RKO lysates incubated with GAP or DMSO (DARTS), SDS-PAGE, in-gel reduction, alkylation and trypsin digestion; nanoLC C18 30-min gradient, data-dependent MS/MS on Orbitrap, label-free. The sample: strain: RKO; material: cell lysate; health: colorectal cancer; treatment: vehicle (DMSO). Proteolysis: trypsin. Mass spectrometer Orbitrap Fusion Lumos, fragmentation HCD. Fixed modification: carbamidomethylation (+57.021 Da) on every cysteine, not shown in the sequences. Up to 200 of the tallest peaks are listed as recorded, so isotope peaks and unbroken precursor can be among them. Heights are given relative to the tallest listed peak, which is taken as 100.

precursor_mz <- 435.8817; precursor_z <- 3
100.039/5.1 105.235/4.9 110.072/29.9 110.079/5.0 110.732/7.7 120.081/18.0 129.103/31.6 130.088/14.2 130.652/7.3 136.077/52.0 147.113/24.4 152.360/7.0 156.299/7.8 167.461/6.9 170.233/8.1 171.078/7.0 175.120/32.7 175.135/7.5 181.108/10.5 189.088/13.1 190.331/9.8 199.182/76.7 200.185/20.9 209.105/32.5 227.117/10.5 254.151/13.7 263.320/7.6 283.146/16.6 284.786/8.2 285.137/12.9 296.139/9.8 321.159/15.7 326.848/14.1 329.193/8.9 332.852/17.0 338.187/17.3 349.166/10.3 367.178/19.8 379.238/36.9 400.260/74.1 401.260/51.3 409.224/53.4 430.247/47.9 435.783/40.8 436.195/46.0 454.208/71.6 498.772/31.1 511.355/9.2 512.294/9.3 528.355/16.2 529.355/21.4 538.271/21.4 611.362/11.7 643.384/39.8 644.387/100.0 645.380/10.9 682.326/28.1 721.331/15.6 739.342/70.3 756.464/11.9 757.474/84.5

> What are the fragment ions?
y1 +R (175.12) | y2 +Y (338.19) | y3 +A (409.22) | y4 +E (538.27) | y6 +GS (682.33) | y7 +G (739.34) | b2 +HA (209.11) | b3 +S (296.14) | b4 +A (367.18) | b5 +S (454.21) | y2-17 (321.16) | y7-18 (721.33) | b4-18 (349.17) | a2 (181.11) | imm. H (110.07) | imm. Y (136.08)

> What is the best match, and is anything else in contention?
HASASIGGSEAYR
ID confidence: firm